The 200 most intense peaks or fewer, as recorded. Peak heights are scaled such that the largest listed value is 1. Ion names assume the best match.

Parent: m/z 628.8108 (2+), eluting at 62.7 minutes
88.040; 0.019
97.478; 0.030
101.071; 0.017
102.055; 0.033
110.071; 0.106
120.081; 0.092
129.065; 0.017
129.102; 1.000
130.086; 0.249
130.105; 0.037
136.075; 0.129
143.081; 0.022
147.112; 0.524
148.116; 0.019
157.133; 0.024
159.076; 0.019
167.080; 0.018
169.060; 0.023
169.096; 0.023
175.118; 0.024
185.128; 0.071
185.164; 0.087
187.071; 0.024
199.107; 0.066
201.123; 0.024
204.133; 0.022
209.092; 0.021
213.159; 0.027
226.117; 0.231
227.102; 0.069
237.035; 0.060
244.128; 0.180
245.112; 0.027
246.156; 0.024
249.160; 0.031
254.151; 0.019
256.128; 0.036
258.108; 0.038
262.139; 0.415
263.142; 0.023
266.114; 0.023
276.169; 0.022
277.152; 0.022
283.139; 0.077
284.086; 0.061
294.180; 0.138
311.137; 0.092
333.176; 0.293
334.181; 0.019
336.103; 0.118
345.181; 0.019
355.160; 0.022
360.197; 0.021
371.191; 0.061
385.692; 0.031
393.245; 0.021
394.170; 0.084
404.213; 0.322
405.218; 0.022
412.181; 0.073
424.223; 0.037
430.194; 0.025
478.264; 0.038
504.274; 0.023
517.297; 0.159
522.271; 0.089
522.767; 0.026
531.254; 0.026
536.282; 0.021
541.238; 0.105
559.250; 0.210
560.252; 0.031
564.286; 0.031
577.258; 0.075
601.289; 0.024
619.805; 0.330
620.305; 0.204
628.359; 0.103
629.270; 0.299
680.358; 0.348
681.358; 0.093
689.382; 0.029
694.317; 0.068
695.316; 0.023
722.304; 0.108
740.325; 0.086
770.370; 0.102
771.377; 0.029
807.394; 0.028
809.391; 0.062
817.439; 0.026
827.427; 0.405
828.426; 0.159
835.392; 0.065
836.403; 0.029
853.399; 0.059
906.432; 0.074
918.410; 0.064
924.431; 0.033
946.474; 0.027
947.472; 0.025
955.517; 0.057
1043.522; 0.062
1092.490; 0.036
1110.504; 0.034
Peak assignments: 147.112 = y1 +K, 262.139 = y2 +D, 333.176 = y3 +A, 404.213 = y4 +A, 517.297 = y5 +I, 680.358 = y6 +Y, 827.427 = y7 +F, 955.517 = y8 +K, 478.264 = y8^2, 564.286 = y10^2 +GD, 187.071 = b2 +EG, 430.194 = b4 +DK, 577.258 = b5 +F, 740.325 = b6 +Y, 853.399 = b7 +I, 924.431 = b8 +A, 1110.504 = b10 +AD, 129.102 = y1-H2O, 130.086 = y1-NH3, 244.128 = y2-H2O, 245.112 = y2-NH3, 169.060 = b2-H2O, 284.086 = b3-H2O, 412.181 = b4-H2O, 559.250 = b5-H2O, 722.304 = b6-H2O, 835.392 = b7-H2O, 906.432 = b8-H2O, 1092.490 = b10-H2O, 102.055 = a1, 159.076 = a2, 619.805 = precursor-H2O^2, 143.081 = internal-AA, 157.133 = internal-IA-CO, 185.128 = internal-IA, 249.160 = internal-YI-CO, 258.108 = internal-AAD, 276.169 = internal-KF, 277.152 = internal-YI, 311.137 = internal-FY, 371.191 = internal-IAAD, 424.223 = internal-FYI, 88.040 = imm D, 120.081 = imm F, 136.075 = imm Y, 130.105 = y1-H2O M+1, 148.116 = y1 M+1, 263.142 = y2 M+1, 334.181 = y3 M+1, 405.218 = y4 M+1, 560.252 = b5-H2O M+1, 620.305 = precursor-H2O^2 M+1, 681.358 = y6 M+1, 828.426 = y7 M+1
Sequence: EGDKFYIAADK (prob. 99%)
Mods: none
Elemental formula: C57H85N13O19
Theoretical neutral mass: 1255.6085 Da
Error: -1.1 ppm
Explained intensity: 71%
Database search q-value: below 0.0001
Observed mass: 1255.607 Da
Stretches of unproven order: none

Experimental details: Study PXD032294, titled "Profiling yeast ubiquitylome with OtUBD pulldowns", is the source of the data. In terms of species, the sample is from Saccharomyces cerevisiae. Conditions of this sample: material: whole cell lysate, affinity pulldown eluate; medium: YPD; time: mid-exponential phase. The proteins underwent trypsin digestion. What were the spectra measured on? Q Exactive.